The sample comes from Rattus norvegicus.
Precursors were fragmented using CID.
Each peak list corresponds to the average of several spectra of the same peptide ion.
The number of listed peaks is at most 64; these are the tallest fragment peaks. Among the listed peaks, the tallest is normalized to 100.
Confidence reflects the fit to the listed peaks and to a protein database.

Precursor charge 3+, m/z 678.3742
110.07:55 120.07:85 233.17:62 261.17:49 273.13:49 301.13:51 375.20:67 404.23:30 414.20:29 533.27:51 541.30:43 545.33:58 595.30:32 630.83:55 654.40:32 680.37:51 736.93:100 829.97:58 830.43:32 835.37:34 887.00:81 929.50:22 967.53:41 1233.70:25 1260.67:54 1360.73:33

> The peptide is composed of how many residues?
18 residues long.

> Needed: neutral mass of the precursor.
The neutral mass is 2032.101 Da, from (m/z − 1.00728) × 3.

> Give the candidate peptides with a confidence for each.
{"LFNWIVGHVNQALHSAVK": 0.99}

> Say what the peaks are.
736.93 = y14^2, 887.00 = y16^2, 375.20 = b3, 233.17 = a2, 829.97 = y15^2, 630.83 = y12^2, 1260.67 = y12, 680.37 = y13^2, 301.13 = NW internal, 261.17 = b2, 273.13 = NW-28 internal, 541.30 = y5, 967.53 = b8, 830.43 = b7, 654.40 = y6

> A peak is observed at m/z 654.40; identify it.
The peak at m/z 654.40 is the ion y6, which here means the last 6 residues (LHSAVK), charge 1+.

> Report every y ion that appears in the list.
y5, y6, y12, y13, y14, y15 and y16.

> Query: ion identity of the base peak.
The peak at m/z 736.93 belongs to y14^2, i.e. the last 14 residues (IVGHVNQALHSAVK), charge 2+.

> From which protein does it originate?
Unconventional myosin-Va (Myo5a, Q9QYF3), residues 411 to 428.